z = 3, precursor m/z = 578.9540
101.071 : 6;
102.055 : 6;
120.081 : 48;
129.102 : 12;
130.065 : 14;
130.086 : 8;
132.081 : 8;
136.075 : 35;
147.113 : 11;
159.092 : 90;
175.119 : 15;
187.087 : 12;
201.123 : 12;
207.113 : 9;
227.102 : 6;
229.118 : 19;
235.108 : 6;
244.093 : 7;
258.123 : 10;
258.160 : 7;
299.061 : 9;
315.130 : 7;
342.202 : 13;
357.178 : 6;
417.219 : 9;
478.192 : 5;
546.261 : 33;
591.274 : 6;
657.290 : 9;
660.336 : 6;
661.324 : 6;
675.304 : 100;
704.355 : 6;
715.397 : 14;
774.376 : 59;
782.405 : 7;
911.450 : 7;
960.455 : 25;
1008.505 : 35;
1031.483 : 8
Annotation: y5 (675.304); immonium W (159.092); y6 (774.376); immonium Y (136.075); y4 (546.261); y7 (960.455); int. DL (229.118); y1 (175.119); int. DLL (342.202); int. DL-CO (201.123); int. AW (258.123); a2 (207.113); y3 (417.219); y5-H2O (657.290); y8 (1031.483); int. QD (244.093); int. AQD (315.130); b6 (704.355); b2 (235.108); immonium Q (101.071); b5 (591.274); immonium E (102.055); int. QDL (357.178); b4 (478.192)
Best hit: YAQDLLAWVEENQR (confident, 99%)
Share of listed intensity explained: 71%
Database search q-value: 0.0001
Protein: Plectin isoform X1 (plecb, A0A8M9PDC8)
Protein positions: 1924-1937
Order not shown by the fragments: Y1-A2, Q3-D4, N12-Q13

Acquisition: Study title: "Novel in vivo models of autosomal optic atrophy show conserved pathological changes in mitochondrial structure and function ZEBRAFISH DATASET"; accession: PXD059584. Sample: Danio rerio. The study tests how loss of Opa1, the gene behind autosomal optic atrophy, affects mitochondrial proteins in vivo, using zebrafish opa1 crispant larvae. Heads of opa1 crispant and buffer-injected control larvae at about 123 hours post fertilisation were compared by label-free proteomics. Sample details: material: larval heads. Protein cleavage by trypsin. Instrument for these spectra: Q Exactive. Fragment peaks have been charge-reduced to 1+ wherever their charge could be determined.